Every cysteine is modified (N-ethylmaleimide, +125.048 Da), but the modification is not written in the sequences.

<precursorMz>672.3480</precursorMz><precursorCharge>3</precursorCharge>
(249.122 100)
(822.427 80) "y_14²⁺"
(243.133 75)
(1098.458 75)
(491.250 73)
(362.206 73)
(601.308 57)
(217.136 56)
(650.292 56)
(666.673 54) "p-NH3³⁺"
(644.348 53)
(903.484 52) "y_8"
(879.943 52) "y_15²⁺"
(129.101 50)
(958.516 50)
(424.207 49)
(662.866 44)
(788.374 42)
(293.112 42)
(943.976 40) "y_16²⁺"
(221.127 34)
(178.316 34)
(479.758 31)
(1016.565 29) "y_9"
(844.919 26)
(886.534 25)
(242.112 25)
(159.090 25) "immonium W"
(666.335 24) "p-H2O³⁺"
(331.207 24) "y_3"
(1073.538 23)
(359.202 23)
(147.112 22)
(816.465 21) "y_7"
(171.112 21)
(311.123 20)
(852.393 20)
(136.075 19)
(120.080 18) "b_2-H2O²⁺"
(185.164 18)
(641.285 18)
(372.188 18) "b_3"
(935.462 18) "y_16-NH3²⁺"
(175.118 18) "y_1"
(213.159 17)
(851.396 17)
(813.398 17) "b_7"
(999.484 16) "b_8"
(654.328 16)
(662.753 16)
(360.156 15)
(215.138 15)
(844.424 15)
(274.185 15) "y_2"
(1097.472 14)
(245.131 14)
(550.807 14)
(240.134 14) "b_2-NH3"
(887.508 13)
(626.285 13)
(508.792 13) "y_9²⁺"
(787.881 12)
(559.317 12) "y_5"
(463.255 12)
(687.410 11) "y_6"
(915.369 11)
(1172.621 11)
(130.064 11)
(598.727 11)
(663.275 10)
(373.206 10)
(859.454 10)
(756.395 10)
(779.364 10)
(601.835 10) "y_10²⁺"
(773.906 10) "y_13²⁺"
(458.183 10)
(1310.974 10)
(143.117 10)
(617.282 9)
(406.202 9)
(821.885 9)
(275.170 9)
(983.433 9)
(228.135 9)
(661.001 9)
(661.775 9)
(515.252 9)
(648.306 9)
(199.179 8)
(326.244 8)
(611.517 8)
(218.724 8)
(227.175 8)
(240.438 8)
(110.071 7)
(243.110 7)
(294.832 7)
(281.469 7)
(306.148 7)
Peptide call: KQDPTGWWISEKLDGVR
Confidence: 0.99
Monoisotopic mass: 2014.0272 Da
Mass error: -2.5 ppm
Backbone bonds with an ion: 13 of 16
Neutral mass: 2014.022 Da
Order taken from the database: T5-W7, L13-D14

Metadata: The study's record names Yarrowia lipolytica and Rhodotorula toruloides. Conditions of this sample: strain: IFO0880; material: cells; method: label-free data-dependent acquisition, Orbitrap Fusion Lumos. The proteins underwent trypsin digestion. Fragmentation type: HCD.